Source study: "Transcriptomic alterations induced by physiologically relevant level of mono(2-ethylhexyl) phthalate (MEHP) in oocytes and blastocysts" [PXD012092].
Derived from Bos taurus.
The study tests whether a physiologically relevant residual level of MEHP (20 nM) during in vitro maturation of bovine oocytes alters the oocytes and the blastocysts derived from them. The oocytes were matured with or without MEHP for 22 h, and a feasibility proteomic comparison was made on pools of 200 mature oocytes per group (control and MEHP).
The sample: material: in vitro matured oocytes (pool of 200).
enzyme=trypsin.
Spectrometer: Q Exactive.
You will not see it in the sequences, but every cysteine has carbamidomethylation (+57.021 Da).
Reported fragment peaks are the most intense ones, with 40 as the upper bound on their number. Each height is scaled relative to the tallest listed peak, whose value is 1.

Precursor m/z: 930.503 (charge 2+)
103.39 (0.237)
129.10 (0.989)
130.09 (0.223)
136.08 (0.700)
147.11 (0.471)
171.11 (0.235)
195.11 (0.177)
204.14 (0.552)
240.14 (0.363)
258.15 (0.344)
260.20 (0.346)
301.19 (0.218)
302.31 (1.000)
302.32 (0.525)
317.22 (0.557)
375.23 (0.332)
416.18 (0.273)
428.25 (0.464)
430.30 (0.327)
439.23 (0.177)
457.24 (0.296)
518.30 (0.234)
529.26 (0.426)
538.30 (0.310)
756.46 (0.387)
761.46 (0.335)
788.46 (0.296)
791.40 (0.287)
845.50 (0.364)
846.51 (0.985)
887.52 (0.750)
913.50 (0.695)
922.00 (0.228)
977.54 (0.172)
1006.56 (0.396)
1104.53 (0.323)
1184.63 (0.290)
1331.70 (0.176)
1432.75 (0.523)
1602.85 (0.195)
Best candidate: KEAVTFDQANPTQILGK
Estimated probability: 0.99
Monoisotopic mass: 1858.9789 Da
Share of listed intensity explained: 41%
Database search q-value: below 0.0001
Protein's organism: Bos taurus
Observed mass: 1858.991 Da
Ion assignments: [(147.11, "y1"), (204.14, "y2"), (317.22, "y3"), (430.30, "y4"), (756.46, "y7"), (1184.63, "y11"), (1331.70, "y12"), (1432.75, "y13"), (1602.85, "y15"), (258.15, "b2"), (428.25, "b4"), (791.40, "b7"), (1104.53, "b10"), (129.10, "y1-H2O"), (130.09, "y1-NH3"), (240.14, "b2-H2O"), (301.19, "a3")]